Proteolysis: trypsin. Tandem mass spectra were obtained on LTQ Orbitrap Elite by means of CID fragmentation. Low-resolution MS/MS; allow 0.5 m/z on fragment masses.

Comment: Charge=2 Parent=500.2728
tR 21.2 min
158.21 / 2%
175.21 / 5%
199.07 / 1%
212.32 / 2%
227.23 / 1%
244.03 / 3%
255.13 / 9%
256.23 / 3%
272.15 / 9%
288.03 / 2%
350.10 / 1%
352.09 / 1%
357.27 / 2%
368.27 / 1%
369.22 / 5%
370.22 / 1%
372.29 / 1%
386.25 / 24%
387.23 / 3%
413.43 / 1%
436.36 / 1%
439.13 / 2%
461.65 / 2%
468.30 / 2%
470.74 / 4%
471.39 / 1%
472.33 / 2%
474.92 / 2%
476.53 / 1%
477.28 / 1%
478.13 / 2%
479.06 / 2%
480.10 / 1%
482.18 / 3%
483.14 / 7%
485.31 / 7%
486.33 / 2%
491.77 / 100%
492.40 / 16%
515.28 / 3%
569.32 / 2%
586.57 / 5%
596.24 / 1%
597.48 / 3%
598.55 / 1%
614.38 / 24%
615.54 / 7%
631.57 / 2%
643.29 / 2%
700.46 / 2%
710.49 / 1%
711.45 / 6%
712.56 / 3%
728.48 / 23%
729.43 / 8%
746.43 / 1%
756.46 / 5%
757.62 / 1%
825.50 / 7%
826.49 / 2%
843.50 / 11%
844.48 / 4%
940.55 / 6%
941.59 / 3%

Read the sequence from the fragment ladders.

The precursor, m/z 500.2728 with charge state 2+, has neutral mass 998.531 Da.

From the C-terminus, the y series, with water plus one proton (19.018) as its origin:
y1 175.21: +156.19 = R
y2 272.15: +96.94 = P
y3 386.25: +114.10 = N
y4 515.28: +129.03 = E
y6 756.46: +241.18 = a mass that would fit K/Q + L/I
y7 843.50: +87.04 = S
Taking the last y ion from MH+ leaves 156.04 = R

b series, reading in from the N-terminus, initial value a proton (1.007):
b ion 485.31: +484.30 = a gap, left open
b ion 614.38: +129.07 = E
b ion 728.48: +114.10 = N
From the end of the b ladder to the whole peptide (MH+, less water): 253.05 = a mass that would fit P + R

The steps fix RS<gap 241.18>ENPR, where a mass stands for residues that they leave open.

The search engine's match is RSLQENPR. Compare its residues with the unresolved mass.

LQ weighs 241.143, for the gap of 241.18.
Whole peptide: calculated 998.526 Da, measured 998.531.

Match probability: 0.99
Annotated peaks: 175.21 = y1 | 255.13 = y2-NH3 | 272.15 = y2 | 369.22 = y3-NH3 | 370.22 = y3-NH3 13C | 386.25 = y3 | 387.23 = y3 13C | 485.31 = b4 | 486.33 = b4 13C | 515.28 = y4 | 597.48 = b5-NH3 | 598.55 = b5-NH3 13C | 614.38 = b5 | 615.54 = b5 13C | 711.45 = b6-NH3 | 712.56 = b6-NH3 13C | 728.48 = b6 | 729.43 = b6 13C | 756.46 = y6 | 757.62 = y6 13C | 843.50 = y7 | 844.48 = y7 13C